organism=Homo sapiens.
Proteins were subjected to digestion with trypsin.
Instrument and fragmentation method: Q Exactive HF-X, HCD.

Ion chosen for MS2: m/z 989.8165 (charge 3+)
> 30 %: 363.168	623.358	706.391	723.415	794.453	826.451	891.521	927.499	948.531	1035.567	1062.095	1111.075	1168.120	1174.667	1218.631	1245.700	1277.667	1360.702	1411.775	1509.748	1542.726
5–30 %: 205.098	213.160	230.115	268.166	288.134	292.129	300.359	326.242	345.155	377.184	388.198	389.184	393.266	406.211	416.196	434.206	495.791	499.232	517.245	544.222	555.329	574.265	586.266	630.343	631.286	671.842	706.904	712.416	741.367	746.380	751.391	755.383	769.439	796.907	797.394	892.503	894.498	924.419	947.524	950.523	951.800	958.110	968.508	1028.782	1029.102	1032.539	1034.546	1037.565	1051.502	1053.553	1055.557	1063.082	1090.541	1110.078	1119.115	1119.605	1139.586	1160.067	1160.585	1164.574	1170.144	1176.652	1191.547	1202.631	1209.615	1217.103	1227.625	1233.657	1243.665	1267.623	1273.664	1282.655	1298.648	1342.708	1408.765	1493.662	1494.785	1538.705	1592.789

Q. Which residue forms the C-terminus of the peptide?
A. Lysine [K].

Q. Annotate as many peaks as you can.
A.
m/z 393.266: y3+
m/z 794.453: y8+
m/z 891.521: y9+
m/z 948.531: y10+
m/z 1035.567: y11+
m/z 1245.700: y13+
m/z 623.358: y13++
m/z 1509.748: y15+
m/z 755.383: y15++
m/z 1160.067: y22++
m/z 1217.103: y24++
m/z 1267.623: y25++
m/z 363.168: b4+
m/z 434.206: b5+
m/z 1051.502: b12+
m/z 1164.574: b13+
m/z 1277.667: b14+
m/z 1411.775: y15-H3PO4+
m/z 706.391: y15-H3PO4++
m/z 746.380: y15-H2O++
m/z 1592.789: y16-H3PO4+
m/z 796.907: y16-H3PO4++
m/z 1111.075: y22-H3PO4++
m/z 1139.586: y23-H3PO4++
m/z 1168.120: y24-H3PO4++
m/z 1218.631: y25-H3PO4++
m/z 1282.655: y27-H3PO4++
m/z 288.134: b3-H2O+
m/z 345.155: b4-H2O+
m/z 416.196: b5-H2O+
m/z 517.245: b6-H2O+
m/z 574.265: b7-H2O+
m/z 631.286: b8-H2O+
m/z 1360.702: b15-H3PO4+
m/z 406.211: a5+
m/z 205.098: internal FG
m/z 230.115: internal GAT
m/z 292.129: internal SFG
m/z 377.184: internal FGAT

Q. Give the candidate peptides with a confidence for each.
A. ASFGATGGPPAHLLT[Phospho]PS[Phospho]PLSGPGGSSLLEK[Label:2H(4)]
Conf.: confident, 99%

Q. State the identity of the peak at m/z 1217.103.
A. The ion at m/z 1217.103 is y24++, corresponding to the last 24 residues (GGPPAHLLTPSPLSGPGGSSLLEK), charge 2+.

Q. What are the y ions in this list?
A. y3, y8, y9, y10, y11, y13, y15, y22, y24 and y25.